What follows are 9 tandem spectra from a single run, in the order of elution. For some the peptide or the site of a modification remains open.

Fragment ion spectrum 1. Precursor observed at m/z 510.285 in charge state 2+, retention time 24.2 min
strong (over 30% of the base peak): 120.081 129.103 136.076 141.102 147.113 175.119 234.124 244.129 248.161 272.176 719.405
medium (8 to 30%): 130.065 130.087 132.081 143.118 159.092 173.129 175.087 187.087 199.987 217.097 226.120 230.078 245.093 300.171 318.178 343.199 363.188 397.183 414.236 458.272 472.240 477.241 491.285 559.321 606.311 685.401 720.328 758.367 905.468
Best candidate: IWIDKDTK as its M+1 isotope - 0.99
Interpreted peaks: y1-H2O = 129.103 | y1-NH3 = 130.087 | y1 = 147.113 | immonium W = 159.092 | y2 = 248.161 | a2 = 272.176 | b2 = 300.171 | y3 = 363.188 | internal-IDKD = 472.240 | y4 = 491.285 | y5 = 606.311 | y7 = 905.468

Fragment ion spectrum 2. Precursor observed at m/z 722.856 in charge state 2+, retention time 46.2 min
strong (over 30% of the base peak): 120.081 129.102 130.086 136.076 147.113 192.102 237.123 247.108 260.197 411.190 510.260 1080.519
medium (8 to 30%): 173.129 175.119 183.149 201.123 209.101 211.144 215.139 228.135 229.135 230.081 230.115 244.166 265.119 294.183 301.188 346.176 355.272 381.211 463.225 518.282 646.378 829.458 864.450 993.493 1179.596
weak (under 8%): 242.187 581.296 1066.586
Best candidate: YTVSESMKEELK as its M+1 isotope - 0.99
Interpreted peaks: y1-H2O = 129.102 | y1-NH3 = 130.086 | immonium Y = 136.076 | y1 = 147.113 | internal-TV-CO = 173.129 | internal-TV = 201.123 | a2 = 237.123 | y2-H2O = 242.187 | b2-H2O = 247.108 | y2 = 260.197 | b2 = 265.119 | b3-H2O = 346.176 | y4 = 518.282 | y10-H2O 2+ = 581.296 | y5 = 646.378 | y7 = 864.450 | y8 = 993.493 | y9 = 1080.519 | y10 = 1179.596

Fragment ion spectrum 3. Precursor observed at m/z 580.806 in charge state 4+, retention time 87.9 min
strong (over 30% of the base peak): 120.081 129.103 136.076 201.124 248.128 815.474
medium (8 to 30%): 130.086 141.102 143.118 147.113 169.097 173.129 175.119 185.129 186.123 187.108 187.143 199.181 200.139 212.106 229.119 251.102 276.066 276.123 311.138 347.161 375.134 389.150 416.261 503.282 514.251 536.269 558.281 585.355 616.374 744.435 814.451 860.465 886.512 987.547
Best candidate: VC(cam)DLINQDVFKENLKENLK as its M+1 isotope - 0.60 or none of these - 0.40
Interpreted peaks: immonium F = 120.081 | y1-H2O = 129.103 | y1-NH3 = 130.086 | y1 = 147.113 | b3 = 375.134 | internal-C(cam)DL = 389.150 | y4 = 503.282 | y8 = 987.547

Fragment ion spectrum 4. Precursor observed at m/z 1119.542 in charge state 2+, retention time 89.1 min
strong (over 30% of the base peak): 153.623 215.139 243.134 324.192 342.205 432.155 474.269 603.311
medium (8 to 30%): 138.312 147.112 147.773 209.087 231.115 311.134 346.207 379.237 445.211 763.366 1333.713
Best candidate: EIVMANDMTITNSTIEQAQK as its M+1 isotope - 0.85 or none of these - 0.15
Interpreted peaks: y1 = 147.112 | a2 = 215.139 | internal-VM = 231.115 | b2 = 243.134 | b3-H2O = 324.192 | b3 = 342.205 | y3 = 346.207 | internal-MAND = 432.155 | y4 = 474.269 | y5 = 603.311 | y12 = 1333.713

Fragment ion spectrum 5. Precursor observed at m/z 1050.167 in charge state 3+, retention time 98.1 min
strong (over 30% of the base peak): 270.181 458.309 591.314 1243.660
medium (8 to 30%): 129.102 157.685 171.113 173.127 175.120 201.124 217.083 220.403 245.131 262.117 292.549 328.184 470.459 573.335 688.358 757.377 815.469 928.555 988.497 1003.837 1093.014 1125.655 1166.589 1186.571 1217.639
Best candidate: VTNTSALEFHIDTDEAN(deam)AC(cam)EIKNDALVR as its M+1 isotope - 0.65 or VTN(deam)TSALEFHIDTDEANAC(cam)EIKNDALVR as its M+1 isotope - 0.15 or VTNTSALEFHIDTDEANAC(cam)EIKN(deam)DALVR as its M+1 isotope - 0.10
Interpreted peaks for the first candidate: a2 = 173.127 | y1 = 175.120 | b2 = 201.124 | y4 = 458.309 | y5 = 573.335 | y7 = 815.469 | y8 = 928.555 | y19 2+ = 1093.014 | y10 = 1217.639

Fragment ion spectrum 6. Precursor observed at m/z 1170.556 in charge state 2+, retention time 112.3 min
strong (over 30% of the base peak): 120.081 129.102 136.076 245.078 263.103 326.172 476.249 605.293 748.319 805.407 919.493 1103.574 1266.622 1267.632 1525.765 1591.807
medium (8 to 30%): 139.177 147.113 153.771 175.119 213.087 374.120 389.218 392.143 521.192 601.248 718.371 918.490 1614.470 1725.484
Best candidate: FDEENLPDIYNAISIESGNAK as its M+1 isotope - 0.99
Interpreted peaks: immonium F = 120.081 | y1-H2O = 129.102 | immonium Y = 136.076 | y1 = 147.113 | internal-PD = 213.087 | internal-DE = 245.078 | b2 = 263.103 | internal-LPD = 326.172 | internal-DEE = 374.120 | y4 = 389.218 | b3 = 392.143 | y5 = 476.249 | b4 = 521.192 | y6 = 605.293 | y7 = 718.371 | b6 = 748.319 | y8 = 805.407 | y9 = 918.490 | y9 iso1 = 919.493 | y11 = 1103.574 | y12 = 1266.622 | y12 iso1 = 1267.632 | y15 = 1591.807

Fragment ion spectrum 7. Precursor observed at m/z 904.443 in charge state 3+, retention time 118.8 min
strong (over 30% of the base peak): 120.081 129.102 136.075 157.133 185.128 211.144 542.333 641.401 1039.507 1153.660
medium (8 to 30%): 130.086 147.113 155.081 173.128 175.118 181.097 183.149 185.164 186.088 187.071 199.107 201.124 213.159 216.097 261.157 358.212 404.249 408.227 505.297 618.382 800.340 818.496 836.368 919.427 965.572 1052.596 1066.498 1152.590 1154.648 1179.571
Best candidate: ALQSGEIDANFFQHIPYLEEFNK as its M+1 isotope - 0.85 or none of these - 0.15
Interpreted peaks: immonium F = 120.081 | y1-H2O = 129.102 | y1-NH3 = 130.086 | immonium Y = 136.075 | y1 = 147.113 | a2 = 157.133 | b2 = 185.128 | y2 = 261.157 | y3 = 408.227 | y8 = 1039.507 | y9 = 1152.590

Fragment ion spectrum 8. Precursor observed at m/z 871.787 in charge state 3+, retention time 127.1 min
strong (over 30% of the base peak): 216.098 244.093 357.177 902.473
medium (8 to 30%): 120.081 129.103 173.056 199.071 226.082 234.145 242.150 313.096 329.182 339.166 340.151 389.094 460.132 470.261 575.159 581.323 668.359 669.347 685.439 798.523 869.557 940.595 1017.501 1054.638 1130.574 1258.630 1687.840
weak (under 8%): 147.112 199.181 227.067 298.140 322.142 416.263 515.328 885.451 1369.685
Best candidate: NELIDGAIVGMLQQLDPHSSFLSK as its M+1 isotope - 0.99
Interpreted peaks: immonium F = 120.081 | y1-H2O = 129.103 | y1 = 147.112 | internal-DG = 173.056 | a2 = 216.098 | b2-H2O = 226.082 | b2-NH3 = 227.067 | y2 = 234.145 | internal-LQ = 242.150 | b2 = 244.093 | internal-SSF = 322.142 | a3 = 329.182 | b3-H2O = 339.166 | b3-NH3 = 340.151 | b3 = 357.177 | b4 = 470.261 | y5 = 581.323 | y6 = 668.359 | y8-NH3 = 885.451 | y8 = 902.473 | y9 = 1017.501 | y10 = 1130.574 | y11 = 1258.630 | y12-NH3 = 1369.685 | y15 = 1687.840

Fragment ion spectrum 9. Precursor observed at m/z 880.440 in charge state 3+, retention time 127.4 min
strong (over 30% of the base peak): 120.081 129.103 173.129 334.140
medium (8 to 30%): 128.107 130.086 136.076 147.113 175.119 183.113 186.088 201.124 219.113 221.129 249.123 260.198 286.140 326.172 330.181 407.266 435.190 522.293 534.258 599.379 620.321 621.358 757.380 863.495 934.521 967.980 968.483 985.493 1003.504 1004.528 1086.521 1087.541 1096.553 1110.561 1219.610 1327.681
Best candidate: VTFADVAGADEEKEELAEIVDFLK as its M+1 isotope - 0.99
Interpreted peaks: immonium F = 120.081 | y1-H2O = 129.103 | y1-NH3 = 130.086 | y1 = 147.113 | a2 = 173.129 | b2-H2O = 183.113 | b2 = 201.124 | internal-FA = 219.113 | internal-TF-CO = 221.129 | internal-TF = 249.123 | y2 = 260.198 | internal-ADV = 286.140 | b3-H2O = 330.181 | internal-FAD = 334.140 | y3 = 407.266 | internal-TFAD = 435.190 | y4 = 522.293 | b5 = 534.258 | y5 = 621.358 | y7 = 863.495 | y8 = 934.521 | y17 2+ = 967.980 | y17 2+ iso1 = 968.483 | y18 2+ = 1003.504 | y20 2+ = 1110.561 | y22 2+ = 1219.610

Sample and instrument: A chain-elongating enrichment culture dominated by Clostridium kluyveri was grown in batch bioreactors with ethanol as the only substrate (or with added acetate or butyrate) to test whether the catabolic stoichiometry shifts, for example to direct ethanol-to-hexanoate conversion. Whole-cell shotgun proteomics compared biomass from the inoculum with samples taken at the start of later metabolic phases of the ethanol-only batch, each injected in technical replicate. The sample: organism: Clostridium kluyveri-dominated enrichment culture; material: cell pellet; medium: mineral medium. Enzyme: trypsin. Fragmentation was carried out by HCD, with Q Exactive as the instrument.